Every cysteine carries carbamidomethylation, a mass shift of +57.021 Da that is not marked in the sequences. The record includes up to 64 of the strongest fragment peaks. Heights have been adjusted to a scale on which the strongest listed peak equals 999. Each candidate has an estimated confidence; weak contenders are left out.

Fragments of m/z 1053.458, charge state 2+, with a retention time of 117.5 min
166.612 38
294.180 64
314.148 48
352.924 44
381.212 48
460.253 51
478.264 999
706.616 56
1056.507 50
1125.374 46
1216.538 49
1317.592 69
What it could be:
1) ISEGCNQTCSFCAIPSFK [90%]
Modifications: only the fixed ones | Formula: C88H136N24O30S3 | Measured neutral mass: 2104.901 Da | Residues the ladder does not order: I1-Q7, S10-I14, F17-K18
Peak identities: 294.18 [y2], 381.21 [y3], 460.25 [y4-H2O], 478.26 [y4], 1056.51 [y9], 1216.54 [y10], 1317.59 [y11]

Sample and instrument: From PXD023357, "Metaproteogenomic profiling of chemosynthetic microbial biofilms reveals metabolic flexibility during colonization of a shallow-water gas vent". Experimental condition: organism: microbial mat metagenome (Epsilon- and Gammaproteobacteria); material: filamentous microbial biofilm; setting: shallow-water marine gas vent, about 3 m depth; extract: total protein, Laemmli buffer and urea, in-gel trypsin digest; method: label-free nanoLC-MS/MS, C18, Q Exactive HF, data-dependent acquisition. enzyme=trypsin.